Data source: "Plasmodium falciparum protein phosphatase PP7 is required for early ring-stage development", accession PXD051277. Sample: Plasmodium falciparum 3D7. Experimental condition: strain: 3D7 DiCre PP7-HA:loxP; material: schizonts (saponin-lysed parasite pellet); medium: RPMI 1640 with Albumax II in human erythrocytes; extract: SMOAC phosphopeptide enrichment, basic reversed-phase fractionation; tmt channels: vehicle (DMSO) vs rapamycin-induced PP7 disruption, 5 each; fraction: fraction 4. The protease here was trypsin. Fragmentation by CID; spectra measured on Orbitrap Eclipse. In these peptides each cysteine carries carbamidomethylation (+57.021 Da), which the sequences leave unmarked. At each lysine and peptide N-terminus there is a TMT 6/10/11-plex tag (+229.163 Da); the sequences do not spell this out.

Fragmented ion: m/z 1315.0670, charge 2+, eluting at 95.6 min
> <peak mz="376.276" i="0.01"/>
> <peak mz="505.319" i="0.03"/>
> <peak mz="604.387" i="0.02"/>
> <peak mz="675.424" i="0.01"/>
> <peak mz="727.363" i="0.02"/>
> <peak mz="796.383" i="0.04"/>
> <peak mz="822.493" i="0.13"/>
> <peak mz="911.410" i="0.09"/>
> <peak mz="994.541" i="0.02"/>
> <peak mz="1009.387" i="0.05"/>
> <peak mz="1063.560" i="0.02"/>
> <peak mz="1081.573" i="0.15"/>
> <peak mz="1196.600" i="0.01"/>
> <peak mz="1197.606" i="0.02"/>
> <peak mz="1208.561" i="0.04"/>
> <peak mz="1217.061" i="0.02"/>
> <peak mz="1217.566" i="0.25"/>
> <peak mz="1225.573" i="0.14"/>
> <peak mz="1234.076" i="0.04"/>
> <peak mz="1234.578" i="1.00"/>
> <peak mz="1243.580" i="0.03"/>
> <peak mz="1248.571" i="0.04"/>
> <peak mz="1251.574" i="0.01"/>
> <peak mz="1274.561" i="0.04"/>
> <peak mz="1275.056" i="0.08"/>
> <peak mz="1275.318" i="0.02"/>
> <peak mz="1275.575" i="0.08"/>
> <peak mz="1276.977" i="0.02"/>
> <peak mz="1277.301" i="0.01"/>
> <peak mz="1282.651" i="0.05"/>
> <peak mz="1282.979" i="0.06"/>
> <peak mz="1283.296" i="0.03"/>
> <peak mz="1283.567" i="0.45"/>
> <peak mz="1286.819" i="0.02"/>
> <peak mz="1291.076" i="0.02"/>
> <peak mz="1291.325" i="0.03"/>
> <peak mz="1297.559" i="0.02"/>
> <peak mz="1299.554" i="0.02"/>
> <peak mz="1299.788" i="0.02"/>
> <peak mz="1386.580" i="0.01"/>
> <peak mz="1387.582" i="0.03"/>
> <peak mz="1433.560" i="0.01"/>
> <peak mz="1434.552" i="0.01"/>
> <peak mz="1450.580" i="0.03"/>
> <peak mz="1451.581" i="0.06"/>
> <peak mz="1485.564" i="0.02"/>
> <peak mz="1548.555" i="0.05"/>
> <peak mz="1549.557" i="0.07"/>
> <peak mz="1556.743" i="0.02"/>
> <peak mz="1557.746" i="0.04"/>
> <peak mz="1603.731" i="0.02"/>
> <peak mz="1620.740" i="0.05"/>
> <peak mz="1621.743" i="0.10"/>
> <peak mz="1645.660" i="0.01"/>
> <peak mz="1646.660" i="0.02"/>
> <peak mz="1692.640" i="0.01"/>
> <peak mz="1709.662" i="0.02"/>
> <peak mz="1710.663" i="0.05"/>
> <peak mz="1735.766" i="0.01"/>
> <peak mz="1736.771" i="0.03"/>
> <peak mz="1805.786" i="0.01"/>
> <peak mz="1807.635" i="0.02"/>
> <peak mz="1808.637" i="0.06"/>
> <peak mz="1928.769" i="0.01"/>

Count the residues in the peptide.
The peptide is 18 residues long.

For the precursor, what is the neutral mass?
From (m/z − 1.00728) × 2 we get 2628.119 Da.

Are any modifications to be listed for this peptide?
Yes, as follows: phosphorylation on S5 and oxidation on M8.

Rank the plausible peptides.
YGYNS(ph)DYM(ox)NDSGDFAVEK 99%

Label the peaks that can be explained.
376.276 is y1, 505.319 is y2, 604.387 is y3, 675.424 is y4, 822.493 is y5, 994.541 is y7, 1081.573 is y8, 1196.600 is y9, 1620.740 is y12, 1735.766 is y13, 727.363 is b4, 1009.387 is b6, 1548.555 is b10, 1807.635 is b13, 1063.560 is y8-H2O, 1556.743 is y12-CH4SO, 796.383 is b5-H3PO4, 911.410 is b6-H3PO4, 1450.580 is b10-H3PO4, 1709.662 is b13-H3PO4, 1197.606 is y9 isotope, 1451.581 is b10-H3PO4 isotope, 1549.557 is b10 isotope, 1557.746 is y12-CH4SO isotope, 1621.743 is y12 isotope, 1736.771 is y13 isotope